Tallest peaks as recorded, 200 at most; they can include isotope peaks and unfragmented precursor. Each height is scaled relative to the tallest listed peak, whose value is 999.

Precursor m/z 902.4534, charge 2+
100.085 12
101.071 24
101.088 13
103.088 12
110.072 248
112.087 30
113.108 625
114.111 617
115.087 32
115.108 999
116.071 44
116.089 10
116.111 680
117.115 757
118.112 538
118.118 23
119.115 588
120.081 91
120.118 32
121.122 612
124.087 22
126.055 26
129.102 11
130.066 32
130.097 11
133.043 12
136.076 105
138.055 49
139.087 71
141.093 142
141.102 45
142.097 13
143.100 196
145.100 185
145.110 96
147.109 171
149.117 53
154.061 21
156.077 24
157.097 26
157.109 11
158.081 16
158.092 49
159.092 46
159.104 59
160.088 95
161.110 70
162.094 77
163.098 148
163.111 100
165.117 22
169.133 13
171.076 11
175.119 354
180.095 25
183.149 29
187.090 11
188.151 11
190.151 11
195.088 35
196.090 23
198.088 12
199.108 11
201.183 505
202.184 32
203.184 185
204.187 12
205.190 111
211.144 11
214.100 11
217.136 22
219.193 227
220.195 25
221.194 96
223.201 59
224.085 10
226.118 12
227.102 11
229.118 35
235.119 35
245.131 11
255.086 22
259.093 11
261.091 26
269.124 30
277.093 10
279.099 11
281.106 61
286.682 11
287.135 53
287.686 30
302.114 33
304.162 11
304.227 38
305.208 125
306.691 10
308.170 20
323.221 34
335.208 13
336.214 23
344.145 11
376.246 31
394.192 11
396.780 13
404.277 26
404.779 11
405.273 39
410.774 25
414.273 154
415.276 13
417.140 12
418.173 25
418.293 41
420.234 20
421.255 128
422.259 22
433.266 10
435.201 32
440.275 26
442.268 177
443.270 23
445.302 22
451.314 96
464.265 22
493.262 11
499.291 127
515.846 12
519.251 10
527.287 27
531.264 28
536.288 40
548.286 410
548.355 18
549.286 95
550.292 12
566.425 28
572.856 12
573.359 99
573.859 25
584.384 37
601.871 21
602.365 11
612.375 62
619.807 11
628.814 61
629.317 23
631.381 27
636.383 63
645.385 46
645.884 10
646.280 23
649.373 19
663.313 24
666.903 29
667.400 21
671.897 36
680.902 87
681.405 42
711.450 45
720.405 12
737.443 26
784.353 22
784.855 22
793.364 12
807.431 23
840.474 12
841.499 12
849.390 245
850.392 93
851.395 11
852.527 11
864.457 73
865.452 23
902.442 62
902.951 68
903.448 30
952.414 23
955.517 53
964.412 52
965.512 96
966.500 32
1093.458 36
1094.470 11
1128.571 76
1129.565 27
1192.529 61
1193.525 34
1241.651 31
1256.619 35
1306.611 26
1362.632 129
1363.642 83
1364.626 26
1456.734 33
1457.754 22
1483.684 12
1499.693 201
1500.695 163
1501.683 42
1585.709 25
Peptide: [iTRAQ8plex]-HGIVEDWDLMER (0.99)
Modified residues: an iTRAQ 8-plex tag on the N-terminus | Elemental formula: C72[13C]7H122N21[15N]O24S | Precursor error: -0.3 ppm | Bonds covered: 11 of 11 | From protein: Actin-related protein 3 (ACTR3, P61158) | Location: 80-91 | Observed mass: 1802.892 Da | Residues the ladder does not order: none
Annotated peaks:
- imm. H, 110.072
- imm. R-NH3, 112.087
- reporter ion, 113.108
- reporter ion, 114.111
- reporter ion, 115.108
- reporter ion, 116.111
- reporter ion, 117.115
- reporter ion, 118.112
- reporter ion, 118.118
- reporter ion, 119.115
- reporter ion, 120.118
- reporter ion, 121.122
- y1-H2O, 157.109
- y1-NH3, 158.092
- imm. W, 159.092
- y1, 175.119
- y2-NH3, 287.135
- y2, 304.162
- internal VED, 344.145
- a1, 414.273
- a1 M+1, 415.276
- internal DWD, 417.140
- y3-NH3, 418.173
- y3, 435.201
- b1, 442.268
- b1 M+1, 443.270
- b2, 499.291
- y4-NH3, 531.264
- y4, 548.286
- y4 M+1, 549.286
- y4 M+2, 550.292
- a3, 584.384
- b3, 612.375
- b8-H2O 2+, 619.807
- b8 2+, 628.814
- b8 2+ M+1, 629.317
- y5-NH3, 646.280
- y5, 663.313
- b4, 711.450
- y6, 849.390
- y6 M+1, 850.392
- y6 M+2, 851.395
- b6, 955.517
- y7, 964.412
- y8, 1093.458
- y8 M+1, 1094.470
- y9, 1192.529
- y9 M+1, 1193.525
- b8, 1256.619
- y11, 1362.632
- y11 M+1, 1363.642

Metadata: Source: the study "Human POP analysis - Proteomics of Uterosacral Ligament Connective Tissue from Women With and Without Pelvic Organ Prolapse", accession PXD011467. The analysed material came from Homo sapiens. Experimental condition: material: uterosacral ligament connective tissue. Proteolysis: trypsin. The instrument in this experiment was Q Exactive.